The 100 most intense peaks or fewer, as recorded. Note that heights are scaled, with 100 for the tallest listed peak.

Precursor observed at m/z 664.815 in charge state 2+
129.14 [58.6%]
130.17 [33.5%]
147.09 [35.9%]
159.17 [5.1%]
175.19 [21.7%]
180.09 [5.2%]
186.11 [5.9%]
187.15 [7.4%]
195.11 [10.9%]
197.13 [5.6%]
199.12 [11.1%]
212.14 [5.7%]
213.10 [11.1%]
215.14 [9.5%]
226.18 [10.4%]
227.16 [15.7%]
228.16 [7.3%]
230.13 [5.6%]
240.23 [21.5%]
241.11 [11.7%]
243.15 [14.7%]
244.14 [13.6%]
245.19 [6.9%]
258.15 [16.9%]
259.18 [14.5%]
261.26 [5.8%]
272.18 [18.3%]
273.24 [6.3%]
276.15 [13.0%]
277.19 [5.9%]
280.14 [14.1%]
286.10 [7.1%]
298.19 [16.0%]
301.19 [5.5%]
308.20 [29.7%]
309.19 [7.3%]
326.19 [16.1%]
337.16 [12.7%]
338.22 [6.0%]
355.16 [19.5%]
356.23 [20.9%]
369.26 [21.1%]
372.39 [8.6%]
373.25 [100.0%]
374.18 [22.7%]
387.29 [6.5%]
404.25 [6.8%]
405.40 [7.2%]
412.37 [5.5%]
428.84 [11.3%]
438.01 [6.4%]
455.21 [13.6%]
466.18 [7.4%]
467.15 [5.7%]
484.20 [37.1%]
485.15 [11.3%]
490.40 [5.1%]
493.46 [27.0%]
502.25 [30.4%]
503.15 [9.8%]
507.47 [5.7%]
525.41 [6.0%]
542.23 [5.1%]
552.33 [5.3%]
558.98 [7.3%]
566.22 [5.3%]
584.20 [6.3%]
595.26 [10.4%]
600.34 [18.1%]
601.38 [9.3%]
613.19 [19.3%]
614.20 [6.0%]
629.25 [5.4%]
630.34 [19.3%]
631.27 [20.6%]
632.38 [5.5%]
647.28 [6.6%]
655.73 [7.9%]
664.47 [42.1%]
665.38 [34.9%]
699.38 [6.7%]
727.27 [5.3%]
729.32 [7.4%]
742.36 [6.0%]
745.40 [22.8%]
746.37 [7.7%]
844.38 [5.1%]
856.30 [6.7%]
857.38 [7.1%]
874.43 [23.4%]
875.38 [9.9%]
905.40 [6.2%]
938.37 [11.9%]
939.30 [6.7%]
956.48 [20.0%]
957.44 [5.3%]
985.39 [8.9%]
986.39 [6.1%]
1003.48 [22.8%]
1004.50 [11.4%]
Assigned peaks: 147.09 (y1 +K), 276.15 (y2 +E), 373.25 (y3 +P), 502.25 (y4 +E), 630.34 (y5 +K), 745.40 (y6 +D), 874.43 (y7 +E), 1003.48 (y8 +E), 213.10 (b2 +[Ammonia-loss]-QT), 326.19 (b3 +I), 455.21 (b4 +E), 584.20 (b5 +E), 699.38 (b6 +D), 956.48 (b8 +KE), 129.14 (y1-H2O), 258.15 (y2-H2O), 356.23 (y3-NH3), 857.38 (y7-NH3), 195.11 (b2-H2O), 308.20 (b3-H2O), 566.22 (b5-H2O), 938.37 (b8-H2O), 298.19 (a3), 374.18 (y3+i), 503.15 (y4+i), 746.37 (y6+i), 875.38 (y7+i), 939.30 (b8-H2O+i), 957.44 (b8+i), 1004.50 (y8+i)
Sequence: [Ammonia-loss]-QTIEEDKEPEK
Estimated confidence: 99%
Calculated monoisotopic mass: 1327.6143 Da | Matched intensity: 43% | Bond coverage: 9 of 10 | Species: Mus musculus | Observed mass: 1327.615 Da | Residues the ladder does not order: Q1-T2

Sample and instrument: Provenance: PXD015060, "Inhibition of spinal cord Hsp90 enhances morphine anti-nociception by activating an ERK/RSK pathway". The sample under study is from Mus musculus. Sample details: material: spinal cord lysate; extract: SDS-PAGE gel slice, in-gel trypsin digest. Acquisition instrument: Orbitrap Fusion Lumos. The fragment scans are low resolution (about ±0.5 m/z).